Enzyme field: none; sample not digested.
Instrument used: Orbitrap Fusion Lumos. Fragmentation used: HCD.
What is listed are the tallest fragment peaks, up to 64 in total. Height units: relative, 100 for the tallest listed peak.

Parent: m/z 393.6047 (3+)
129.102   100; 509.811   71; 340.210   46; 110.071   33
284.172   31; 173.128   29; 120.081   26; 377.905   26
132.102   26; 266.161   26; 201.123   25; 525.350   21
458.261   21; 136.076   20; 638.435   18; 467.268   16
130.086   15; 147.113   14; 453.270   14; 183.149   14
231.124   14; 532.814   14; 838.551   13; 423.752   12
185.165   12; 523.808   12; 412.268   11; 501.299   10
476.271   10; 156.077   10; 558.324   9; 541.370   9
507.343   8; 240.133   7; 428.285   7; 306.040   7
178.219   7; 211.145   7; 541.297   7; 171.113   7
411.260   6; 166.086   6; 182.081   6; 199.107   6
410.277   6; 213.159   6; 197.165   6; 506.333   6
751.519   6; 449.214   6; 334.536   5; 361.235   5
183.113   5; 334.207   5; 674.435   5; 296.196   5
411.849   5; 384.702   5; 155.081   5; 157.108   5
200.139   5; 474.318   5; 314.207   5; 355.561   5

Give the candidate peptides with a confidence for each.
KVLSILLKHK
Conf.: almost certain, 99%

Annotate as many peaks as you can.
147.113: y1
284.172: y2
412.268: y3
525.350: y4
638.435: y5
751.519: y6
838.551: y7
428.285: b4
541.370: b5
129.102: y1-H2O
130.086: y1-NH3
266.161: y2-H2O
507.343: y4-H2O
211.145: b2-NH3
410.277: b4-H2O
411.260: b4-NH3
296.196: int LSI-H2O
314.207: int LSI
110.071: imm. H

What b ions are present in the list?
b4 and b5.

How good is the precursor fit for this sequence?
The calculated m/z equals 393.6043; accordingly, the error equals +1.0 ppm.

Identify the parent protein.
Nuclear factor NF-kappa-B p105 subunit (NFKB1, P19838), residues 629 to 638.

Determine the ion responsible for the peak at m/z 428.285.
m/z: 428.285 | Ion: b4 | Description: the first 4 residues (KVLS), charge 1+